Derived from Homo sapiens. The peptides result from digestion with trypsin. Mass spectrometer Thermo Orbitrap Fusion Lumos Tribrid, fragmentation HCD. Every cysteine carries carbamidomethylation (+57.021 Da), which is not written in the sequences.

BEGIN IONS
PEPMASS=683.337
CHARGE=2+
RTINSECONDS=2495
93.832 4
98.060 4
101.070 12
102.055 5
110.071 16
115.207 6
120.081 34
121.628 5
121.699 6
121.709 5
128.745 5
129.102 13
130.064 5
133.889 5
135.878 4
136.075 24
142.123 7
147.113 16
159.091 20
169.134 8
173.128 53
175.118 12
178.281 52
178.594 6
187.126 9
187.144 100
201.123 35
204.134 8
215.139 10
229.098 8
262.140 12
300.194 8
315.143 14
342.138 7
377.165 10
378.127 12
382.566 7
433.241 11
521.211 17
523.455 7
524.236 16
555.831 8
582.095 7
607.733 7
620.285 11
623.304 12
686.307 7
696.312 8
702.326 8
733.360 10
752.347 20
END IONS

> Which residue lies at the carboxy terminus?
K (lysine).

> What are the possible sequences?
SIVWQEVFDDK, probability 99%

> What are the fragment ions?
ion	m/z
a2	173.128
b2	201.123
imm. F	120.081
imm. W	159.091
y6	752.347
y4	524.236
y1	147.113
y1-H2O	129.102
y5	623.304
int. FDD	378.127
imm. Q	101.070
y2	262.140
y3	377.165
b3	300.194
imm. E	102.055

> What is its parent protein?
Beta-hexosaminidase subunit beta (HEXB, P07686), residues 402 to 412.

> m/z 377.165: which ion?
m/z 377.165: y3, the last 3 residues (DDK), charge 1+.

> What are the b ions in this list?
b2 and b3.